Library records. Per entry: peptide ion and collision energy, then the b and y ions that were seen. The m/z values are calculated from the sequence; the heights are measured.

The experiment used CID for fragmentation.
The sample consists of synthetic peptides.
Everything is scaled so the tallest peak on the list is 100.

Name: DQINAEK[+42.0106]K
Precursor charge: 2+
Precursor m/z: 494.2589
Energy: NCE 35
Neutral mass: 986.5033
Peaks
147.113 [3.0] "y1"
244.093 [77.0] "b2"
317.218 [17.0] "y2"
357.177 [26.0] "b3"
372.716 [3.0] "y6(2+)"
436.745 [5.0] "y7(2+)"
446.261 [17.0] "y3"
471.220 [9.0] "b4"
517.298 [20.0] "y4"
542.257 [10.0] "b5"
631.341 [100.0] "y5"
671.299 [10.0] "b6"
744.425 [89.0] "y6"
841.405 [12.0] "b7"

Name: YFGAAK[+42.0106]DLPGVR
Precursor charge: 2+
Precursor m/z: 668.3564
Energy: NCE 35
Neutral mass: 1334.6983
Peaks
311.139 [9.0] "b2"
331.209 [4.0] "y3"
368.160 [13.0] "b3"
413.743 [3.0] "y7(2+)"
428.262 [100.0] "y4"
439.198 [7.0] "b4"
449.261 [4.0] "y8(2+)"
484.780 [3.0] "y9(2+)"
510.235 [11.0] "b5"
513.291 [14.0] "y10(2+)"
541.346 [23.0] "y5"
586.825 [10.0] "y11(2+)"
656.373 [40.0] "y6"
680.340 [13.0] "b6"
795.367 [16.0] "b7"
826.478 [33.0] "y7"
897.515 [38.0] "y8"
908.451 [50.0] "b8"
968.552 [8.0] "y9"
1005.504 [3.0] "b9"
1025.574 [43.0] "y10"
1161.594 [12.0] "b11"

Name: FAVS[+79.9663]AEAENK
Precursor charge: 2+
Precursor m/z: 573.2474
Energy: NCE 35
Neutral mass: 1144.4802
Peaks
219.113 [46.0] "b2"
261.156 [38.0] "y2"
295.643 [2.0] "y5(2+)"
318.181 [22.0] "b3"
331.161 [5.0] "y6(2+)"
390.198 [18.0] "y3"
461.235 [70.0] "y4"
464.195 [100.0] "y8(2+)"
485.180 [8.0] "b4"
499.713 [16.0] "y9(2+)"
556.217 [43.0] "b5"
590.278 [52.0] "y5"
661.315 [32.0] "y6"
685.259 [15.0] "b6"
756.296 [6.0] "b7"
828.313 [75.0] "y7"
885.339 [11.0] "b8"
927.382 [39.0] "y8"
998.419 [10.0] "y9"
999.382 [11.0] "b9"

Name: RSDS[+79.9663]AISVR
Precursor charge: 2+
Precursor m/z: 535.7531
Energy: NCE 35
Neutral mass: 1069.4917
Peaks
175.119 [17.0] "y1"
244.140 [7.0] "b2"
273.174 [1.0] "y5(2+)"
274.187 [6.0] "y2"
299.105 [1.0] "b5(2+)"
355.647 [1.0] "b6(2+)"
356.673 [8.0] "y6(2+)"
359.167 [6.0] "b3"
361.219 [27.0] "y3"
399.163 [4.0] "b7(2+)"
414.187 [68.0] "y7(2+)"
448.697 [3.0] "b8(2+)"
457.703 [9.0] "y8(2+)"
474.303 [21.0] "y4"
526.166 [100.0] "b4"
545.341 [9.0] "y5"
597.203 [4.0] "b5"
710.287 [20.0] "b6"
712.339 [2.0] "y6"
797.319 [2.0] "b7"
827.366 [8.0] "y7"
896.387 [12.0] "b8"
914.398 [6.0] "y8"

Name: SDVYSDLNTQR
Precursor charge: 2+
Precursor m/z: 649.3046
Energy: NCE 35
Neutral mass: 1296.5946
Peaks
203.066 [3.6] "b2"
302.135 [33.9] "b3"
303.178 [10.7] "y2"
404.225 [23.2] "y3"
417.209 [1.8] "y7(2+)"
465.198 [23.2] "b4"
498.741 [14.3] "y8(2+)"
518.268 [44.7] "y4"
548.275 [39.3] "y9(2+)"
552.230 [17.9] "b5"
605.789 [14.3] "y10(2+)"
631.352 [100.0] "y5"
667.257 [17.9] "b6"
746.379 [35.7] "y6"
780.341 [28.6] "b7"
833.411 [89.3] "y7"
894.384 [14.3] "b8"
995.432 [8.9] "b9"
996.474 [76.8] "y8"
1095.543 [3.6] "y9"
1123.490 [8.9] "b10"

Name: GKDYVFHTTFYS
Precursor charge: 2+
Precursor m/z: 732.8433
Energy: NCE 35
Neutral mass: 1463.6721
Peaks
269.113 [3.0] "y2"
301.151 [2.0] "b3"
416.182 [4.0] "y3"
424.208 [3.0] "b7(2+)"
464.214 [2.0] "b4"
517.229 [1.0] "y4"
525.256 [1.0] "b9(2+)"
563.282 [6.0] "b5"
582.772 [6.0] "y9(2+)"
598.790 [5.0] "b10(2+)"
618.277 [3.0] "y5"
640.285 [1.0] "y10(2+)"
680.322 [100.0] "b11(2+)"
704.333 [3.0] "y11(2+)"
710.351 [8.0] "b6"
755.336 [6.0] "y6"
847.410 [5.0] "b7"
902.404 [8.0] "y7"
948.457 [3.0] "b8"
1001.473 [4.0] "y8"
1049.505 [4.0] "b9"
1164.536 [5.0] "y9"
1196.573 [7.0] "b10"
1279.563 [3.0] "y10"

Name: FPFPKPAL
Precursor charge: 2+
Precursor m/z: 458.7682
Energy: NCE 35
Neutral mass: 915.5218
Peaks
245.128 [34.0] "b2"
263.173 [2.0] "y5(2+)"
300.192 [9.0] "y3"
336.708 [44.0] "y6(2+)"
385.234 [100.0] "y7(2+)"
392.197 [24.0] "b3"
393.221 [18.0] "b7(2+)"
428.287 [9.0] "y4"
525.340 [65.0] "y5"
617.345 [3.0] "b5"
672.408 [53.0] "y6"
769.461 [7.0] "y7"
785.434 [5.0] "b7"

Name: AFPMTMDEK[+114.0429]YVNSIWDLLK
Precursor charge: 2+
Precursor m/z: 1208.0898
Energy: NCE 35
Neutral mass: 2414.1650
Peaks
373.281 [4.0] "y3"
488.308 [6.0] "y4"
544.311 [2.0] "y9(2+)"
548.254 [2.0] "b5"
674.387 [18.0] "y5"
679.294 [3.0] "b6"
746.912 [1.0] "y11(2+)"
787.471 [5.0] "y6"
794.321 [3.0] "b7"
874.503 [19.0] "y7"
923.364 [6.0] "b8"
934.467 [2.0] "y14(2+)"
984.990 [12.0] "y15(2+)"
988.546 [38.0] "y8"
1050.511 [1.0] "y16(2+)"
1078.495 [3.0] "b17(2+)"
1087.615 [26.0] "y9"
1099.037 [100.0] "y17(2+)"
1135.037 [2.0] "b18(2+)"
1165.502 [20.0] "b9"
1172.571 [7.0] "y18(2+)"
1250.678 [35.0] "y10"
1328.565 [9.0] "b10"
1427.633 [15.0] "b11"
1492.816 [13.0] "y11"
1541.676 [6.0] "b12"
1621.858 [13.0] "y12"
1628.708 [3.0] "b13"
1736.885 [15.0] "y13"
1741.792 [8.0] "b14"
1867.926 [7.0] "y14"
1927.872 [3.0] "b15"
1968.974 [5.0] "y15"

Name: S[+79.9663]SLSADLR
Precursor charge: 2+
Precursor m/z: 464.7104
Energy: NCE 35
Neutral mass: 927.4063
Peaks
175.119 [6.0] "y1"
255.038 [7.0] "b2"
288.203 [100.0] "y2"
337.695 [3.0] "y6(2+)"
368.122 [4.0] "b3"
403.230 [9.0] "y3"
455.154 [24.0] "b4"
474.267 [15.0] "y4"
526.191 [6.0] "b5"
561.299 [34.0] "y5"
641.218 [30.0] "b6"
674.383 [14.0] "y6"
754.302 [2.0] "b7"

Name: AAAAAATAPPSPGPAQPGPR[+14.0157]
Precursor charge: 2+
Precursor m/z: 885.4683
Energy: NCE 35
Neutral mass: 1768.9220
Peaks
356.193 [3.0] "b5"
427.230 [3.0] "b6"
440.262 [5.0] "y4"
528.278 [4.0] "b7"
537.788 [2.0] "y11(2+)"
586.315 [9.0] "y12(2+)"
599.315 [21.0] "b8"
696.367 [2.0] "b9"
707.875 [3.0] "y15(2+)"
736.410 [1.0] "y7"
743.394 [4.0] "y16(2+)"
793.420 [2.0] "b10"
814.431 [3.0] "y18(2+)"
849.950 [5.0] "y19(2+)"
1074.569 [1.0] "y11"
1171.622 [100.0] "y12"
1242.659 [5.0] "y13"
1330.675 [4.0] "b16"
1343.707 [2.0] "y14"